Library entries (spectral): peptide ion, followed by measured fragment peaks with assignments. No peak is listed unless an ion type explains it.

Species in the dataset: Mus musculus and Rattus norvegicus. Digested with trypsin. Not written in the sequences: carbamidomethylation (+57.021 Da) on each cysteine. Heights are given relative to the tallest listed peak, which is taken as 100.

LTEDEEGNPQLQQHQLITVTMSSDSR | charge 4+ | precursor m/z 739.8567
102.05 5 imm E
104.05 19 imm M
173.13 18 internal TV-CO
175.12 7 y1
187.14 20 a2
197.13 13 b2-H2O
201.12 12 internal TV
205.10 15 internal TM-CO
215.14 23 b2
226.12 21 internal PQ
233.09 6 internal TM
245.08 8 internal ED
262.15 72 y2
284.16 8 internal TVT-H2O
302.17 5 internal TVT
326.17 7 b3-H2O
339.20 6 internal PQL
346.12 5 internal TED
377.17 7 y3
459.21 8 b4
464.21 24 y4
551.24 100 y5
570.23 5 b5-H2O
588.25 6 b5
682.28 65 y6
699.28 5 b6-H2O
717.29 7 b6
732.38 5 internal PQLQQH
765.32 6 y7-H2O
774.31 5 b7
783.33 91 y7
857.41 5 y15-NH3²⁺
870.34 7 b8-H2O
871.32 13 b8-NH3
874.39 5 b15²⁺
882.40 18 y8
888.35 16 b8
930.93 8 b16²⁺
983.44 36 y9
Assignment confidence: 0.99

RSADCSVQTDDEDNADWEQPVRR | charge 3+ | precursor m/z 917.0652
101.07 19 imm Q
157.11 4 y1-H2O
175.12 19 y1
319.69 5 y5-NH3²⁺
328.20 15 y5²⁺
430.20 24 b4
485.76 100 y7²⁺
510.31 9 y4-NH3
543.28 5 y8²⁺
635.82 53 y10²⁺
638.38 5 y5-NH3
693.33 7 y11²⁺
757.85 29 y12²⁺
767.42 4 y6-NH3
776.34 7 b7
815.36 21 y13²⁺
904.40 5 b8
905.39 4 b8 iso1
911.39 49 precursor-NH3³⁺
953.50 4 y7-NH3
1120.46 13 b10
1235.49 18 b11
1288.03 11 b22²⁺
1297.04 8 y22²⁺
1479.56 17 b13
1779.68 16 b16
Assignment confidence: 0.99